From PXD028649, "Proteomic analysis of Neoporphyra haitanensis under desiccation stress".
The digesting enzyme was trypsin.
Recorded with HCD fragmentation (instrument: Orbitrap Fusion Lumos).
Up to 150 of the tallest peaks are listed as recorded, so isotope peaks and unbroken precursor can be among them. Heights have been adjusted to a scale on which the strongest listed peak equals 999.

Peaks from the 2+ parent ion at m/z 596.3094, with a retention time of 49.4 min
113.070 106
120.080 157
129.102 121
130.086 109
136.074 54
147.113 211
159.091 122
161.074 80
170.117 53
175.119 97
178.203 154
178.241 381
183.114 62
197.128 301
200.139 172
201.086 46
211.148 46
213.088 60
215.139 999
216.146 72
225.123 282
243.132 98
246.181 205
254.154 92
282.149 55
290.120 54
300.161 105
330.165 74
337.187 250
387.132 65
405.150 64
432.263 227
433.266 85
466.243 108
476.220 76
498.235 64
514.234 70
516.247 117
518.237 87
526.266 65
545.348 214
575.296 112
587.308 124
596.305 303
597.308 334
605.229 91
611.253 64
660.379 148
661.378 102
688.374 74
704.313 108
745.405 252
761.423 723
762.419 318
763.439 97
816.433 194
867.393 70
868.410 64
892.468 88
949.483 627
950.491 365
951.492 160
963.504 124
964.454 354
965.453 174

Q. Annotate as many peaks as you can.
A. 129.102 (y1-H2O), 130.086 (y1-NH3), 147.113 (y1), 159.091 (imm W), 215.139 (a2), 225.123 (b2-H2O), 243.132 (b2), 246.181 (y2), 282.149 (b3-H2O), 290.120 (internal GMT), 300.161 (b3), 330.165 (internal TDL), 432.263 (y3), 433.266 (y3 isotope), 466.243 (y8-H2O++), 514.234 (b5-H2O), 516.247 (internal TDLW), 545.348 (y4), 587.308 (precursor-H2O++), 660.379 (y5), 661.378 (y5 isotope), 761.423 (y6), 892.468 (y7), 949.483 (y8), 950.491 (y8 isotope), 951.492 (y8 2nd isotope)

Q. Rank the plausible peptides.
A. ELGMTDLWVK (confidence 0.99)

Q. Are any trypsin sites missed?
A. None.

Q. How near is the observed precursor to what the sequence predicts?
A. The theoretical m/z is 596.3075, which gives an error of +3.1 ppm.